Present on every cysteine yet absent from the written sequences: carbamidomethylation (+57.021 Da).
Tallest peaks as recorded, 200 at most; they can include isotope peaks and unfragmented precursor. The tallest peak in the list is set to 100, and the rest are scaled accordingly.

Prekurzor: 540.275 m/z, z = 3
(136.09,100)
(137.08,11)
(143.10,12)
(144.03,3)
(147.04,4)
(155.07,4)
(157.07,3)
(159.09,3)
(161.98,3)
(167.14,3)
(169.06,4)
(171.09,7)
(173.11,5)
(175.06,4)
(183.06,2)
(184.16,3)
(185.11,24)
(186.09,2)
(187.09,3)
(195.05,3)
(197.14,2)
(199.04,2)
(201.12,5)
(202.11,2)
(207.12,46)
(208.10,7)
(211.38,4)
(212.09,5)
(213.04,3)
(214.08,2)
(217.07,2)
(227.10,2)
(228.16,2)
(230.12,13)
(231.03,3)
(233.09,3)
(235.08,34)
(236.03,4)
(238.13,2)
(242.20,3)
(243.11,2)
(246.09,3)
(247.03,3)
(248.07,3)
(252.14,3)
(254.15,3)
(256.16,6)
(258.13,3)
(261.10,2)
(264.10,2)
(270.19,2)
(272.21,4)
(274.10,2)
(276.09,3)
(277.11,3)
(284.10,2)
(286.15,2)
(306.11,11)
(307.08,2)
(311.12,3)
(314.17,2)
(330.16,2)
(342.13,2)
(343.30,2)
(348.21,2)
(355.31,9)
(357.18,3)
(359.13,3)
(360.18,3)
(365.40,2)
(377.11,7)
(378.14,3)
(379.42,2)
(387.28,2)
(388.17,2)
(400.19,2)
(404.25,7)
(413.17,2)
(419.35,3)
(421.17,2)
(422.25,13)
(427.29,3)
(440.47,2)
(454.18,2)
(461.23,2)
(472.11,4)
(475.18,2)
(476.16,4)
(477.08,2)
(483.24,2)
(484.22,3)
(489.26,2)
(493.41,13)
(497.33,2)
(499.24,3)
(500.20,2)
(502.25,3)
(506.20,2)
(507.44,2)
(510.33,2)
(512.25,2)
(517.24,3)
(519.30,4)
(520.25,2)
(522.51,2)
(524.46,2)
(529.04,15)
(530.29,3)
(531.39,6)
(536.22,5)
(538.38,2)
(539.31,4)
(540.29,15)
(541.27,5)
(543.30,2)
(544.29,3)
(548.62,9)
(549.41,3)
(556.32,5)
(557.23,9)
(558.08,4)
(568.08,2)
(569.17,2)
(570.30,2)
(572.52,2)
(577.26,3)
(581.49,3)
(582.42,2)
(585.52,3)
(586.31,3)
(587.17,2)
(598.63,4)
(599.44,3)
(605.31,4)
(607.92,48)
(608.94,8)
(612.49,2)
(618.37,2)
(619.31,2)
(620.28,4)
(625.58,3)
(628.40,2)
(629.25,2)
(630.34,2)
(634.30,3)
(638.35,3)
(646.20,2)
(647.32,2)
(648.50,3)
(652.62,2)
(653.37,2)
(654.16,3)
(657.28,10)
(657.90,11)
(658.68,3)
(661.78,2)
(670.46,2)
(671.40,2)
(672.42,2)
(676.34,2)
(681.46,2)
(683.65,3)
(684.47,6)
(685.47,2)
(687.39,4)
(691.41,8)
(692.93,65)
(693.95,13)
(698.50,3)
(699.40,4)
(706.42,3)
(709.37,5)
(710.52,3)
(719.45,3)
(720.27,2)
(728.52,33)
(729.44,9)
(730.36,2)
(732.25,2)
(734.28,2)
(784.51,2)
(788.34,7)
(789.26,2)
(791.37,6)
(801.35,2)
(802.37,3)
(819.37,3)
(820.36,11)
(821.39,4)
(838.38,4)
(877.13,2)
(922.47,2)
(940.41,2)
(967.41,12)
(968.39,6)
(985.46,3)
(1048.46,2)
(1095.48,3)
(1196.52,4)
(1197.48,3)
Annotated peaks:
m/z 136.09: immonium Y
m/z 692.93: y_12^2+
m/z 607.92: y_10^2+
m/z 207.12: a_2
m/z 235.08: b_2
m/z 728.52: y_13^2+
m/z 185.11: y_1
m/z 422.25: y_3
m/z 493.41: y_8^2+
m/z 967.41: y_8-H2O
m/z 306.11: b_3
m/z 820.36: y_7-H2O
m/z 657.28: y_11^2+
m/z 557.23: y_9^2+
m/z 548.62: y_9-H2O^2+ or y_9-NH3^2+
m/z 355.31: y_6^2+
m/z 968.39: y_8-H2O isotope
m/z 821.39: y_7-H2O isotope
m/z 838.38: y_7
m/z 638.35: y_5
m/z 985.46: y_8
m/z 634.30: b_6
m/z 506.20: b_5
Hits:
1) YAAVTQFEATDAR[+10.0083]R[+10.0083]: very strong
Formula: C57[13C]12H107N13[15N]8O23
Intensity explained: 44%
Bonds covered: 11 of 13
Measured neutral mass: 1617.803 Da

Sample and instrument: The analysed material came from Homo sapiens. What were the spectra measured on? Orbitrap Fusion. Fragment masses are of low resolution, good to about 0.5 m/z.